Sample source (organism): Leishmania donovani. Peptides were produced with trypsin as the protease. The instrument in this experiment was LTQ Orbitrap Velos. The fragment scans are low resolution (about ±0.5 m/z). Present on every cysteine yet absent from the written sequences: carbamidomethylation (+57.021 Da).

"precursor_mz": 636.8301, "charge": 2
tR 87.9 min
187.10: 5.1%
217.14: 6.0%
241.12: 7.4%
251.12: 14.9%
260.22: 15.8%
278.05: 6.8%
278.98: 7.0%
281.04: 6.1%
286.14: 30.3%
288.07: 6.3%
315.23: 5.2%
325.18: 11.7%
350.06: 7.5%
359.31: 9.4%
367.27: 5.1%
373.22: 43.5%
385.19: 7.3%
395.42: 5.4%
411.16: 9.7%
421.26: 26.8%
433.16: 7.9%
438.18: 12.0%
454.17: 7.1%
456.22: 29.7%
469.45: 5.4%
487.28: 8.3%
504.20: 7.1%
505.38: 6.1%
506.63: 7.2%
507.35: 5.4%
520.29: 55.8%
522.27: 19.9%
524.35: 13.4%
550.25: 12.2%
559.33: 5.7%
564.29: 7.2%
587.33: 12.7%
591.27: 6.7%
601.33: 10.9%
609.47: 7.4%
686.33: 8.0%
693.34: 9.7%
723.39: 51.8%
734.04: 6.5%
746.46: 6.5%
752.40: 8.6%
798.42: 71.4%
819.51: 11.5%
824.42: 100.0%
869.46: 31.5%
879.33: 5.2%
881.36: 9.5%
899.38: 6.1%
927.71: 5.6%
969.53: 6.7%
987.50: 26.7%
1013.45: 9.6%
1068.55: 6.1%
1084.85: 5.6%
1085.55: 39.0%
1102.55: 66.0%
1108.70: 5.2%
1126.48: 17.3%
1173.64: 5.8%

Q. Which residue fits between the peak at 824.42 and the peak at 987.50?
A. The observed gap, 163.08, agrees with the residue mass of tyrosine (Y), 163.06.

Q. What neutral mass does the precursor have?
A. Neutral mass = 2 × (m/z − 1.00728) = 1271.646 Da.

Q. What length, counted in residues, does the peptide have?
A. Peptide length = 11 residues.

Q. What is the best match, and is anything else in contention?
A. VADYTSNYVIK, probability 0.99

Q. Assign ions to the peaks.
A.
- 260.22: y2
- 286.14: b3
- 359.31: y3
- 421.26: a4
- 522.27: y4
- 550.25: b5
- 587.33: y10^2+
- 723.39: y6
- 824.42: y7
- 969.53: y8-H2O
- 987.50: y8
- 1013.45: b9
- 1102.55: y9
- 1126.48: b10
- 1173.64: y10

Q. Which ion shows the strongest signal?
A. You are looking at y7 at m/z 824.42, which corresponds to the last 7 residues (TSNYVIK), charge 1+.

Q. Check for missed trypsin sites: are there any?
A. There are none.

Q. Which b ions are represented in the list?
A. b3, b5, b9 and b10.

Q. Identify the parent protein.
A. Glucosamine-6-phosphate isomerase (CGC20_35010, A0A3Q8IG77), residues 12 to 22.